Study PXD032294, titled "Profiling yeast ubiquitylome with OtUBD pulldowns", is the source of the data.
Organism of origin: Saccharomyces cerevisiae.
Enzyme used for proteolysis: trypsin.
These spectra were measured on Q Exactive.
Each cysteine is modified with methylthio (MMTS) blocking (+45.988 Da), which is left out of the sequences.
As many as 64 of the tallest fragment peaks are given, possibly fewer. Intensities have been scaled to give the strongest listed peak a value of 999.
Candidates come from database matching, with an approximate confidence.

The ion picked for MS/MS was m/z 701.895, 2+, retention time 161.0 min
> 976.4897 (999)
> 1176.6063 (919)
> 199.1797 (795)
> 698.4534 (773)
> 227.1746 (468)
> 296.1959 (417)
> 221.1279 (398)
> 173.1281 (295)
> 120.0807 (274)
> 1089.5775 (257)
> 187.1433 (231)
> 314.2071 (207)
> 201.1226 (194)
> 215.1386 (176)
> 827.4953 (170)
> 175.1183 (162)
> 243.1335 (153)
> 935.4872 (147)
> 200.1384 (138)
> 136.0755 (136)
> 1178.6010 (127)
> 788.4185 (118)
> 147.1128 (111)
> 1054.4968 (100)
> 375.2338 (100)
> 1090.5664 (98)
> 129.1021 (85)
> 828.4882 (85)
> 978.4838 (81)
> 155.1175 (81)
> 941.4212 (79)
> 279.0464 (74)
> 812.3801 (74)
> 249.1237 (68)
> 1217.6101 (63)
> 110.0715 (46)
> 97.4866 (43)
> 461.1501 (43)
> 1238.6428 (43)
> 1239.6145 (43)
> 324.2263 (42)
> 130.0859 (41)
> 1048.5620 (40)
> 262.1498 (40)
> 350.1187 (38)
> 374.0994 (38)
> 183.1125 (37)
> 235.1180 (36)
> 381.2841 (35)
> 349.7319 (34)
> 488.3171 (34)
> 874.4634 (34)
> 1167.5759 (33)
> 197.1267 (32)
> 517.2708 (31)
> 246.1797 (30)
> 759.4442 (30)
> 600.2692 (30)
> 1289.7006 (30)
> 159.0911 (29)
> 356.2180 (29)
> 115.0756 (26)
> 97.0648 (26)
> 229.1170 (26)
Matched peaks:
173.1281  int. LS-CO
175.1183  y1
183.1125  int. LS-H2O
199.1797  a2
201.1226  int. LS
227.1746  b2
262.1498  y2
279.0464  int. CE
296.1959  b3-H2O
314.2071  b3
324.2263  int. PLI
349.7319  y6^2+
350.1187  int. SIC
375.2338  y3
488.3171  y4
698.4534  y6
827.4953  y7
976.4897  y8
1089.5775  y9
1176.6063  y10
1289.7006  y11
Peptide matches:
#1 LLSICEPLIISR - confident, 99%
Modified residues: only the fixed ones
Theoretical neutral mass: 1401.7724 Da
Matched intensity: 63%
From protein: Vacuolar protein sorting-associated protein 35 (VPS35, P34110)
Protein positions: 486-497
Species: Saccharomyces cerevisiae
Order taken from the database: P7-L8
Probably co-isolated: ELILFSLADNIR, charge 2, m/z 702.40; its peaks: b2 243.1335, b3 356.2180, y4 517.2708, y7 788.4185, y8 935.4872